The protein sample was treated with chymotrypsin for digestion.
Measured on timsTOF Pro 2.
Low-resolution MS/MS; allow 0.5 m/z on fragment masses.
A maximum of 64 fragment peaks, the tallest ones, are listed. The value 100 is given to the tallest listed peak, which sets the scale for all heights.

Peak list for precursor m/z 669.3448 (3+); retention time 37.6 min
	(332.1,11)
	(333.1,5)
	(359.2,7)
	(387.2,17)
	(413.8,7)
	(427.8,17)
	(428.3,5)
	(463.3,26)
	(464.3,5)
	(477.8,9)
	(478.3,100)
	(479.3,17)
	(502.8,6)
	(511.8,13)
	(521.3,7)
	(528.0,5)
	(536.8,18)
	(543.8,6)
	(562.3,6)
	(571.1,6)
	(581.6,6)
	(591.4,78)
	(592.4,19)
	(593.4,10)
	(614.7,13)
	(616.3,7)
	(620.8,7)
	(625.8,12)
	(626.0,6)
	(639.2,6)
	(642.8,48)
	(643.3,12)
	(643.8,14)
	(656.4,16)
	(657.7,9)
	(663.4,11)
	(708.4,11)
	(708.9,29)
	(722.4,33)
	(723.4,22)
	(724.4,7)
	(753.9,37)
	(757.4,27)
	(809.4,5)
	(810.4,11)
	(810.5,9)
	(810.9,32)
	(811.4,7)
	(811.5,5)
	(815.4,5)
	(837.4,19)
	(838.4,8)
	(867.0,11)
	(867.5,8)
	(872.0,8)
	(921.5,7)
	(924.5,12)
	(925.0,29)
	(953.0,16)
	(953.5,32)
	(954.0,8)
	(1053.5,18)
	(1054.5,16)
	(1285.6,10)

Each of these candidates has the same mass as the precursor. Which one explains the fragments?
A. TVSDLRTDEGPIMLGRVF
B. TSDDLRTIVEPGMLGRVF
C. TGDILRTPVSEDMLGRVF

Answer: C
Matches among the b and y ions: 8 for A, 9 for B and 18 for C.

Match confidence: 0.90
Identified fragments: 478.3 (y(4)) | 591.4 (y(5)) | 722.4 (y(6)) | 837.4 (y(7)) | 1053.5 (y(9)) | 753.9 (y(13) 2+) | 810.4 (y(14) 2+) | 867.0 (y(15) 2+) | 924.5 (y(16) 2+) | 953.0 (y(17) 2+) | 387.2 (b(4)) | 656.4 (b(6)) | 757.4 (b(7)) | 427.8 (b(8) 2+) | 642.8 (b(12) 2+) | 708.4 (b(13) 2+) | 921.5 (b(17) 2+) | 614.7 (b(17) 3+) | 616.3 (y(11)-H2O 2+) | 511.8 (b(10)-H2O 2+) | 359.2 (a(4)) | 663.4 (parent-H2O 3+) | 479.3 (y(4) isotope) | 592.4 (y(5) isotope) | 838.4 (y(7) isotope)